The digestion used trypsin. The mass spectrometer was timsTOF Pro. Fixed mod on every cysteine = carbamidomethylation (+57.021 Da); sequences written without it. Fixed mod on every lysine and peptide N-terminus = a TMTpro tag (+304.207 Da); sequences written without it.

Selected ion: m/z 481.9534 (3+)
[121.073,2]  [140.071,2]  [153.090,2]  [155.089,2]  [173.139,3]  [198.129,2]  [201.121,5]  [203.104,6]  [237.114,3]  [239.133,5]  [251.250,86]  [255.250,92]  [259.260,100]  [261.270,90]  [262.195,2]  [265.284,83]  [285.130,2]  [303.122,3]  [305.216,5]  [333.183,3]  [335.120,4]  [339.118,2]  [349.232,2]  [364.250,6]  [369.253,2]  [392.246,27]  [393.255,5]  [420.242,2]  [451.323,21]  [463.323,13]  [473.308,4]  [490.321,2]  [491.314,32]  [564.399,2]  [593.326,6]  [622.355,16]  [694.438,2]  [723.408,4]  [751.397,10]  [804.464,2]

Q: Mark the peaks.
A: 451.323 y1, 564.399 y2, 392.246 b1, 491.314 b2, 622.355 b3, 751.397 b4, 473.308 b2-H2O, 364.250 a1, 463.323 a2, 305.216 intact tag

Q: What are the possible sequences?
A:
* SVMEELK | 99%

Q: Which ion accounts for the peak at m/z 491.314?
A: The signal at m/z 491.314 is annotated b2: the first 2 residues (SV), charge 1+.

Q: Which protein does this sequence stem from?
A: Protein mago nashi homolog 2 isoform X1 (Magohb, A0A8C2MEL4), residues 57 to 63; number of other genes with the same peptide: 3.